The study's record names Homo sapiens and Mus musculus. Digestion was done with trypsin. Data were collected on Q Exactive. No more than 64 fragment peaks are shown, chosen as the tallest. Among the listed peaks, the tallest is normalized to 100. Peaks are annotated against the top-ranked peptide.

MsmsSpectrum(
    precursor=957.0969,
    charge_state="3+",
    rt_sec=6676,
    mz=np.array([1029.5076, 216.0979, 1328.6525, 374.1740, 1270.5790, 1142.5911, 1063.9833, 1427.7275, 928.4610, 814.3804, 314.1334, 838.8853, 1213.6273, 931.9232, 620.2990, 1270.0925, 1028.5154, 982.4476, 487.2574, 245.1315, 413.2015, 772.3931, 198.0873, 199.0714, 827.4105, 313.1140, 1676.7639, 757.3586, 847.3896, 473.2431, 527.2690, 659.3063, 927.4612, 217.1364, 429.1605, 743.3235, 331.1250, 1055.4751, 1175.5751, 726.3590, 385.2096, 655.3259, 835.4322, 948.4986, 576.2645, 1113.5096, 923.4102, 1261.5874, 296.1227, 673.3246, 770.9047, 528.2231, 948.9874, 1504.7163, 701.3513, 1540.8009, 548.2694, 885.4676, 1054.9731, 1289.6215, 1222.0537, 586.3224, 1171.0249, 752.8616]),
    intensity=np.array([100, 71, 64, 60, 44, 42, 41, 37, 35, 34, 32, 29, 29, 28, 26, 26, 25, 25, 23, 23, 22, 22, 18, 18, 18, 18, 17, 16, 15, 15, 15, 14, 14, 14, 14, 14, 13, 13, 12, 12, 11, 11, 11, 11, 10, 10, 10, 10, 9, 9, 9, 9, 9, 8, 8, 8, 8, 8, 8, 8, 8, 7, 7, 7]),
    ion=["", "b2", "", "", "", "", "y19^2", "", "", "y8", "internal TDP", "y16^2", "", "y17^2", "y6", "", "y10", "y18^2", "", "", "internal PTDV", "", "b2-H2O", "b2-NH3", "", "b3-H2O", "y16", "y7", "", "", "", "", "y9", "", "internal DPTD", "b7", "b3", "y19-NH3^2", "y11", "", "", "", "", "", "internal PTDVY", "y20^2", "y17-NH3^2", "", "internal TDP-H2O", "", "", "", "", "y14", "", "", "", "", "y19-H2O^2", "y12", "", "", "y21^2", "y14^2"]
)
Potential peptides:
1. NTDPTDVYTWGDNTNFTLGHGSQNSK	0.99
Chemical formula: C122H177N35O46; Share of listed intensity explained: 44%; Bonds covered: 16 of 25; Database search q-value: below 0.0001; Protein's organism: Homo sapiens; Precursor neutral mass: 2868.269 Da; Order not fixed by the main ion series: N1-T2, P4-T5, G11-D12, N13-T14, G21-K26
Likely also present: IMEIVDAITTTAQSHQR/2 at m/z 957.49, with b2 at 245.13, b3 at 374.17, b4 at 487.26, y4 at 527.27, b5 at 586.32, y5 at 655.33, b6 at 701.35, y6 at 726.36, b7 at 772.39, y7 at 827.41, y8 at 928.46, y9 at 1029.51, y10 at 1142.59, y11 at 1213.63, y12 at 1328.65, y13 at 1427.73, y14 at 1540.80